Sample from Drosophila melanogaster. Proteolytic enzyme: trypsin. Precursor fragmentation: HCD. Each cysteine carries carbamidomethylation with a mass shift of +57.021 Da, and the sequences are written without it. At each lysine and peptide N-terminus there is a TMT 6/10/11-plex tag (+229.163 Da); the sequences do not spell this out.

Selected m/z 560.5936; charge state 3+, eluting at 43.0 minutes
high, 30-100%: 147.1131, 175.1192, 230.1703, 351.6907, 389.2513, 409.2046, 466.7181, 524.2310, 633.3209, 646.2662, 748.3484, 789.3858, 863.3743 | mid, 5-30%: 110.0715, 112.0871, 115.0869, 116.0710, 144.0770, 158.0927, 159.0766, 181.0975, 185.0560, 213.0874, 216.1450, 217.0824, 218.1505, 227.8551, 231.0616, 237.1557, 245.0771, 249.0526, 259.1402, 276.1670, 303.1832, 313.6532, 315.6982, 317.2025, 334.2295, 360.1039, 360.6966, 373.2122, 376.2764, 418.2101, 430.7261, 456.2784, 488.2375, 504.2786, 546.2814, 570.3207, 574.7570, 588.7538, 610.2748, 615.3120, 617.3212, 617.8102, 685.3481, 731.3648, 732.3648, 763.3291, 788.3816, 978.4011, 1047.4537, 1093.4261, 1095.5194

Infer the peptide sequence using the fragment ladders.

Precursor at m/z 560.5936 and 3+, hence neutral mass 1678.759 Da.

From a start of water plus a proton (19.018), the y ions read from the C-terminal end:
y1 175.1192: +156.1014 = R
y2 276.1670: +101.0478 = T
y3 389.2513: +113.0843 = L/I
y4 504.2786: +115.0273 = D
y5 633.3209: +129.0423 = E
y6 748.3484: +115.0275 = D
y7 863.3743: +115.0259 = D
y8 978.4011: +115.0268 = D
y9 1093.4261: +115.0250 = D
Gap from the last y ion to MH+: 586.34 = an open gap

The b-ion series, read from the N-terminus, with a start of 1.007 (one proton):
b1 317.2025: +316.1952 = S with the terminal +229.16
b 1047.4537: +730.2512 = an open gap

Joining the ladders at b 317.2025 and y 1093.4261: 270.14 = a gap consistent with N + R

These steps get as far as S<gap 270.14>DDDDEDLTR, leaving the gaps open. Leu and Ile weigh the same, so both are written L.

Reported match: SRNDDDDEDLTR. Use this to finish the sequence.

270.14 Da is RN, whose residues add up to 270.144.
Total: 1678.760 Da calculated, 1678.759 Da from the precursor.

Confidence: 0.99
Explained peaks:
* 175.1192 = y1
* 276.1670 = y2
* 389.2513 = y3
* 504.2786 = y4
* 633.3209 = y5
* 748.3484 = y6
* 863.3743 = y7
* 978.4011 = y8
* 1093.4261 = y9
* 317.2025 = b1
* 237.1557 = b2^2
* 351.6907 = b4^2
* 409.2046 = b5^2
* 466.7181 = b6^2
* 1047.4537 = b7
* 524.2310 = b7^2
* 588.7538 = b8^2
* 646.2662 = b9^2
* 158.0927 = y1-NH3
* 259.1402 = y2-NH3
* 615.3120 = y5-H2O
* 456.2784 = b2-NH3
* 570.3207 = b3-NH3
* 685.3481 = b4-NH3
* 217.0824 = int(DE-CO)
* 231.0616 = int(DD)
* 245.0771 = int(DE)
* 360.1039 = int(DDE)
* 112.0871 = immonium R-NH3
* 230.1703 = tag ion